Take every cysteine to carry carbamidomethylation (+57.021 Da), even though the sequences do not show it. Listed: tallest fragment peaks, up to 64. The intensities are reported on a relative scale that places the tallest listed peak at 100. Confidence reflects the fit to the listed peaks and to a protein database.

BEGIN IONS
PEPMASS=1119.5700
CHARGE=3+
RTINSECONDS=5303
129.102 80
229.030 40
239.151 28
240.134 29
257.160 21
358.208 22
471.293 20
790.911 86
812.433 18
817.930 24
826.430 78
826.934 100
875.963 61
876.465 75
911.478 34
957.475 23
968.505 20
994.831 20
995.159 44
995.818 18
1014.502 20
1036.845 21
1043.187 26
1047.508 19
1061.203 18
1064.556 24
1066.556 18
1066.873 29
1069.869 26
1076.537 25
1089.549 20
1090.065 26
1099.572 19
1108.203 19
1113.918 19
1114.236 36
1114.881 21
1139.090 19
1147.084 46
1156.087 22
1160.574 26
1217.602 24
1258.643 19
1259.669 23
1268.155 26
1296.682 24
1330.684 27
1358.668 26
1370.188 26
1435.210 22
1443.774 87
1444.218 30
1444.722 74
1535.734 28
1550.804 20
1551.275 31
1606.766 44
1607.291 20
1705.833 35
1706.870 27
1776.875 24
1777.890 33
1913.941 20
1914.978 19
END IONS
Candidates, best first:
1. KQTIGNSCGTIGLIHAVANNQDKLGFEDGSVL (confidence 0.90)
Modified residues: only the fixed ones
Molecular formula: C143H234N42O49S
Error: +1.5 ppm
Intensity explained: 56%
Cleavages seen: 15 of 31
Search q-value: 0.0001
Source protein: Ubiquitin carboxyl-terminal hydrolase isozyme L1 (UCHL1, P09936)
Position in protein: 83-114
Stretches of unproven order: K1-Q2, G5-T10, N20-Q21, K23-L32
Annotation: 1064.56 y10, 1535.73 y14, 1606.77 y15, 1705.83 y16, 1776.88 y17, 1913.94 y18, 957.48 y18 2+, 257.16 b2, 358.21 b3, 471.29 b4, 1047.51 b10, 1160.57 b11, 1217.60 b12, 1330.68 b13, 1443.77 b14, 790.91 b15 2+, 826.43 b16 2+, 875.96 b17 2+, 911.48 b18 2+, 968.51 b19 2+, 1089.55 b21 2+, 1147.08 b22 2+, 1090.07 y21-H2O 2+, 1435.21 y28-NH3 2+, 239.15 b2-H2O, 240.13 b2-NH3, 817.93 b16-NH3 2+, 1258.64 b24-H2O 2+, 826.93 b16 2+ M+1, 876.47 b17 2+ M+1, 1777.89 y17 M+1

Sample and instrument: This sample is of Homo sapiens origin. Sample conditions: material: frontal cortex; clinical group: Alzheimer's disease. For digestion, Lys-N was used. Note that the data were acquired on Orbitrap Eclipse with HCD fragmentation.